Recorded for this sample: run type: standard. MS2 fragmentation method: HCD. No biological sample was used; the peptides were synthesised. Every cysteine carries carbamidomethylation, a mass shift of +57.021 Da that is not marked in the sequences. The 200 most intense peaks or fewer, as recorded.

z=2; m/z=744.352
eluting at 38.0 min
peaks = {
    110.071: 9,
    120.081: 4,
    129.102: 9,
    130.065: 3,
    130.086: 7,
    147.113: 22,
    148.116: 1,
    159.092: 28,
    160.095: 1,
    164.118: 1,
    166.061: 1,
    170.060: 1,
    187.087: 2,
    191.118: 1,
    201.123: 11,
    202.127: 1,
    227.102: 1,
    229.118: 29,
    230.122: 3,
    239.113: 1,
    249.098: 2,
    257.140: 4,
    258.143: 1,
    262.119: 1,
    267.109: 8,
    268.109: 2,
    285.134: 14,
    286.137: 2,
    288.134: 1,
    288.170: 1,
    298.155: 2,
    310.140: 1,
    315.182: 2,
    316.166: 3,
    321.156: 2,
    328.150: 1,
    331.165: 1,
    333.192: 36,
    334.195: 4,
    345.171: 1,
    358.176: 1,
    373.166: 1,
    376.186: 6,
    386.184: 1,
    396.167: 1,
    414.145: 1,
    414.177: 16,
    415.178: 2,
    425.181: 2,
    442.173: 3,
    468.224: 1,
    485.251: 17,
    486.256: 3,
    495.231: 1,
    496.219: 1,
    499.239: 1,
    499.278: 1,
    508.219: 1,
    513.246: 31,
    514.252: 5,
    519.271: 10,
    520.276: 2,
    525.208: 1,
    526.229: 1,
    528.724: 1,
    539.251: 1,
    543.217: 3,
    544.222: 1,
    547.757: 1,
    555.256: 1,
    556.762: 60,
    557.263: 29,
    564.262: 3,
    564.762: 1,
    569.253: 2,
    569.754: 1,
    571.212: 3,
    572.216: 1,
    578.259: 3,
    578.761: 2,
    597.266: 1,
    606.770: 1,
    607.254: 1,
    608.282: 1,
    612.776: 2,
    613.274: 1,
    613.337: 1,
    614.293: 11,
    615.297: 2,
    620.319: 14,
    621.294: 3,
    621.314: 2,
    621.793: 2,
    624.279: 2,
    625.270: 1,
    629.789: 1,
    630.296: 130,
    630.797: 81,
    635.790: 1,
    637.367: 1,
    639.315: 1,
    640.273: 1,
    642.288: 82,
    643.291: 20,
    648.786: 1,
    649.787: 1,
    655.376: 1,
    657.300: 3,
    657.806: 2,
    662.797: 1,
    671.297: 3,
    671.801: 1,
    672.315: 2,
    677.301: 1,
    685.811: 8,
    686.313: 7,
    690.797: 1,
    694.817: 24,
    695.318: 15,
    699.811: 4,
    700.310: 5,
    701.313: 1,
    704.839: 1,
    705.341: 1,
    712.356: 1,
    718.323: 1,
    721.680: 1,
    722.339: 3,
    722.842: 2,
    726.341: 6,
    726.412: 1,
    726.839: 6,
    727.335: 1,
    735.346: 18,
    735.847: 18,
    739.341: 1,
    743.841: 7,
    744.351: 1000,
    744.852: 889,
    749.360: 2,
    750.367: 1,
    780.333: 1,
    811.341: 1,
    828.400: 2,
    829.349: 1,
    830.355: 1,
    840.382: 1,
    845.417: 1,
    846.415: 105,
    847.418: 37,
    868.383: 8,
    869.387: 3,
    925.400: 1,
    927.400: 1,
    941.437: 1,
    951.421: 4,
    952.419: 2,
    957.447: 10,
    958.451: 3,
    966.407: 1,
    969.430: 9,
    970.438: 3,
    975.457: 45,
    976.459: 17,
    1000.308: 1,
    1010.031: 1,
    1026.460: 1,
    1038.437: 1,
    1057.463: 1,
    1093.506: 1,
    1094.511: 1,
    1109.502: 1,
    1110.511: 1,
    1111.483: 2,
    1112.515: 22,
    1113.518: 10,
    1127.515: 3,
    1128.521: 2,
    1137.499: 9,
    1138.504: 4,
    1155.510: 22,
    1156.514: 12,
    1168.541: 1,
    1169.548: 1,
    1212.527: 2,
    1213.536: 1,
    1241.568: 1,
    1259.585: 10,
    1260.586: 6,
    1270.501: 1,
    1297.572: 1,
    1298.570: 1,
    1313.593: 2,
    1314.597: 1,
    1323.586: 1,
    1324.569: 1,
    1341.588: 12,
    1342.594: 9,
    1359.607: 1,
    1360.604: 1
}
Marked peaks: 147.113: y1 +K | 333.192: y2 +W | 519.271: y3 +W | 620.319: y4 +T | 749.360: y5 +E | 846.415: y6 +P | 975.457: y7 +E | 1112.515: y8 +H | 556.762: y8++ | 1259.585: y9 +F | 630.296: y9++ | 694.817: y10++ +E | 229.118: b2 +VE | 376.186: b3 +F | 513.246: b4 +H | 642.288: b5 +E | 739.341: b6 +P | 868.383: b7 +E | 969.430: b8 +T | 1155.510: b9 +W | 578.259: b9++ | 1341.588: b10 +W | 671.297: b10++ | 129.102: y1-H2O | 130.086: y1-NH3 | 315.182: y2-H2O | 316.166: y2-NH3 | 828.400: y6-H2O | 957.447: y7-H2O | 1094.511: y8-H2O | 547.757: y8-H2O++ | 1241.568: y9-H2O | 621.294: y9-H2O++ | 685.811: y10-H2O++ | 358.176: b3-H2O | 495.231: b4-H2O | 624.279: b5-H2O | 951.421: b8-H2O | 1137.499: b9-H2O | 569.253: b9-H2O++ | 1323.586: b10-H2O | 201.123: a2 | 485.251: a4 | 614.293: a5 | 941.437: a8 | 1127.515: a9 | 1313.593: a10 | 735.346: parent-H2O++ | 744.351: parent++ | 227.102: int(EP) | 239.113: int(HE-CO) | 249.098: int(HE-H2O) | 257.140: int(FH-CO) | 267.109: int(HE) | 285.134: int(FH) | 288.134: int(TW) | 310.140: int(PET-H2O) | 328.150: int(PET) | 345.171: int(WW-CO) | 373.166: int(WW) | 396.167: int(EFH-H2O) | 414.177: int(EFH) | 543.217: int(EFHE) | 700.310: int(PETWW) | 110.071: Imm-H | 120.081: Imm-F | 159.092: Imm-W | 148.116: y1 iso1 | 160.095: Imm-W iso1 | 202.127: a2 iso1 | 230.122: b2 iso1 | 258.143: int(FH-CO) iso1 | 286.137: int(FH) iso1 | 334.195: y2 iso1 | 415.178: int(EFH) iso1 | 486.256: a4 iso1 | 514.252: b4 iso1 | 520.276: y3 iso1 | 544.222: int(EFHE) iso1 | 557.263: y8++ iso1 | 569.754: b9-H2O++ iso1 | 578.761: b9++ iso1 | 615.297: a5 iso1 | 621.793: y9-H2O++ iso1 | 630.797: y9++ iso1 | 643.291: b5 iso1 | 671.801: b10++ iso1 | 686.313: y10-H2O++ iso1 | 695.318: y10++ iso1 | 701.313: int(PETWW) iso1 | 735.847: parent-H2O++ iso1 | 744.852: parent++ iso1 | 750.367: y5 iso1 | 847.418: y6 iso1 | 869.387: b7 iso1 | 952.419: b8-H2O iso1 | 958.451: y7-H2O iso1 | 970.438: b8 iso1 | 976.459: y7 iso1 | 1113.518: y8 iso1 | 1128.521: a9 iso1 | 1138.504: b9-H2O iso1 | 1156.514: b9 iso1 | 1260.586: y9 iso1 | 1314.597: a10 iso1 | 1342.594: b10 iso1
Candidate: VEFHEPETWWK (99%)
Elemental formula: C72H94N16O19
Calculated monoisotopic mass: 1486.6881 Da
Backbone bonds with an ion: 10 of 10
Precursor neutral mass: 1486.689 Da
Order not fixed by the main ion series: none